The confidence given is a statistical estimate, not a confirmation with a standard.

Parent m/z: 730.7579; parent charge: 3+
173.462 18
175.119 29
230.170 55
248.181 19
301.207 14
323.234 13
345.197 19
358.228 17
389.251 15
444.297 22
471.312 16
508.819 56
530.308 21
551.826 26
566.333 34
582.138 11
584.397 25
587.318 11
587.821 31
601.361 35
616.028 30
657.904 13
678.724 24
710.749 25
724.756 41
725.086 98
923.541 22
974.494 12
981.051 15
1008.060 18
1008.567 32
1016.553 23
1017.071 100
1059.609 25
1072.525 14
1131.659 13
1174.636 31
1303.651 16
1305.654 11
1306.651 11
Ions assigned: {"y(1)": 175.119, "y(3)(2+)": 323.234, "y(5)(2+)": 444.297, "y(6)(2+)": 508.819, "y(7)": 1131.659, "y(7)(2+)": 566.333, "y(11)(2+)": 923.541, "y(11)(3+)": 616.028, "b(1)": 345.197, "b(3)": 587.318, "b(5)": 1059.609, "b(5)(2+)": 530.308, "b(6)": 1174.636, "b(6)(2+)": 587.821, "parent-18(3+)": 724.756, "parent-17(3+)": 725.086, "tag ion": 230.170}
Match: (tmt)-DLEK(tmt)DDELELK(tmt)R, almost certain
PTMs: a TMT 6/10/11-plex tag on the N-terminus, a TMT 6/10/11-plex tag on K4 and a TMT 6/10/11-plex tag on K11
Calculated mass: 2189.2512 Da
Bond coverage: 7 of 11
Measured neutral mass: 2189.252 Da

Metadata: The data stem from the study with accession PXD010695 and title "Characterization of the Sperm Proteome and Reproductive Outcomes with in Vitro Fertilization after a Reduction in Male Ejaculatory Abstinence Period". Origin (species): Homo sapiens. Conditions of this sample: material: sperm from semen; clinical group: normal. The proteins were cleaved with trypsin. Tandem mass spectra were obtained on Orbitrap Fusion by means of HCD fragmentation.